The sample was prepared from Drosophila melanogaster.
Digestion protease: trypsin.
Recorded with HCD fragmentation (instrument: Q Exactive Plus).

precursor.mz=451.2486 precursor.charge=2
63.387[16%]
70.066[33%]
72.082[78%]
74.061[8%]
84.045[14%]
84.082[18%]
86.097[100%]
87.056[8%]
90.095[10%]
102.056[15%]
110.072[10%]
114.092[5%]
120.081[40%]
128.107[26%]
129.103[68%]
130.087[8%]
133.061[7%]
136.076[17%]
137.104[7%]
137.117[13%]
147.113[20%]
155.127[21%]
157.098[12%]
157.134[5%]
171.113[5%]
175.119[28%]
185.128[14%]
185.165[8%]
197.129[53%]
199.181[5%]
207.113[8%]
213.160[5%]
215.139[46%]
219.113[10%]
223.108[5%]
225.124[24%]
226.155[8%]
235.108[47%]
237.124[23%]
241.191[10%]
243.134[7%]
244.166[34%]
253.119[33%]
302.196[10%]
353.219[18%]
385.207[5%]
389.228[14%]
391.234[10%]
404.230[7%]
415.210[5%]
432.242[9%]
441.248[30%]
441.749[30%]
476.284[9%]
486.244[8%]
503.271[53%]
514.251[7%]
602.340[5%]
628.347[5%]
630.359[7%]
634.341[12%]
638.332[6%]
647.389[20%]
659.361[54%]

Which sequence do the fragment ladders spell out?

Neutral mass 900.483 Da (precursor m/z 451.2486, 2+).

The y series is read from the C-terminus and starts from water plus a proton (19.018):
y1 155.127: +136.109 = K(+8.01)
y2 302.196: +147.069 = F
y3 389.228: +87.032 = S
y4 503.271: +114.043 = N
y5 602.340: +99.069 = V
y6 659.361: +57.021 = G
Taking the last y ion from MH+ leaves 242.13 = possibly E + L/I, or K + N

The steps fix <gap 242.13>GVNSFK(+8.01), where a mass stands for residues that they leave open.

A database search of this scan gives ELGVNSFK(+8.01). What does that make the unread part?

Gap 242.13 -> EL (242.127)
Whole peptide: calculated 900.480 Da, measured 900.483.

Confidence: 0.99
Fragment annotation:
72.082: Imm-V
84.045: Imm-E-H2O
86.097: Imm-L/I
87.056: Imm-N
102.056: a1
120.081: Imm-F
137.117: y1-H2O
155.127: y1
215.139: a2
225.124: b2-H2O
243.134: b2
302.196: y2
389.228: y3
486.244: y4-NH3
503.271: y4
602.340: y5
659.361: y6